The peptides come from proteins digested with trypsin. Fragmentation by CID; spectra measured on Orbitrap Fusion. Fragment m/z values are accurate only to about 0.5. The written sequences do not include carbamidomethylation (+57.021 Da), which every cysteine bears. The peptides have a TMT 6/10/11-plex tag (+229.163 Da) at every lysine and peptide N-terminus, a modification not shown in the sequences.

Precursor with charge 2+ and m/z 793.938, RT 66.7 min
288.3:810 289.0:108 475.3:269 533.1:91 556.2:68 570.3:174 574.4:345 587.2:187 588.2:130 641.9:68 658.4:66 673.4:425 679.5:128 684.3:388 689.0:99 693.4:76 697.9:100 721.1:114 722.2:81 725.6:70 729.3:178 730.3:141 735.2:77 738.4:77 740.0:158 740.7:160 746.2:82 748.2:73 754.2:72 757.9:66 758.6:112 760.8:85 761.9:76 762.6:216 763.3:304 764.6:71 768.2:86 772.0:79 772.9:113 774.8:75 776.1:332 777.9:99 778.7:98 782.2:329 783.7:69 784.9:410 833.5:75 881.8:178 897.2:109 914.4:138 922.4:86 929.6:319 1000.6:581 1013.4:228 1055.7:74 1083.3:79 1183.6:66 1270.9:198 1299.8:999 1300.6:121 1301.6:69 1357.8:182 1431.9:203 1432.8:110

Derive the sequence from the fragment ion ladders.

Precursor neutral mass is 1585.861 Da (m/z 793.938, charge state 2+).

The y ladder begins at 19.018 (water plus a proton) and is read from the C-terminus:
y2 288.3: +269.3 = perhaps L/I + R (order unknown)
y? 587.2: +298.9 = perhaps L/I + W (order unknown)
y? 658.4: +71.2 = A
y? 914.4: +256.0 = a mass that would fit Q + Q
y? 1013.4: +99.0 = V
y? 1183.6: +170.2 = perhaps A + V, or G + L/I (order unknown)
y? 1270.9: +87.3 = S
Step from the final y ion to the whole peptide (MH+): 316.0 = S with the terminal +229.16

b-ion series, N-terminus onward, starting at 1.007 (a proton):
b? 475.3: +474.3 = perhaps M + N, after taking off the terminal +229.16 (order unknown)
b? 574.4: +99.1 = V
b? 673.4: +99.0 = V
b? 929.6: +256.2 = a mass that would fit Q + Q
b? 1000.6: +71.0 = A
b? 1299.8: +299.2 = perhaps L/I + W (order unknown)
Mass difference, last b ion to MH+ minus H2O: 269.1 = perhaps L/I + R (order unknown)

Across the two ladders, b 475.3 to the complement of y 1183.6: 71.0 = A

Combined: SSAVV[256.2 Da]A[299.2 Da][269.3 Da]. These steps give only the mass of each gap.

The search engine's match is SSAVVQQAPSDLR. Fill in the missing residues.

Gap 256.2 -> QQ (256.117)
Gap 299.2 -> PSD (299.112)
Gap 269.3 -> LR (269.185)
The peptide's calculated mass is 1585.863 Da.

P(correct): 0.99
Fragment matches: y2 at 288.3, b3 at 475.3, b4-H2O at 556.2, y5-NH3 at 570.3, b4 at 574.4, y5 at 587.2, y6 at 658.4, b5 at 673.4, precursor-H2O^2+ at 784.9, y8 at 914.4, b7 at 929.6, b8 at 1000.6, y9 at 1013.4, y11 at 1183.6, y12 at 1270.9, b11 at 1299.8, b11 isotope at 1300.6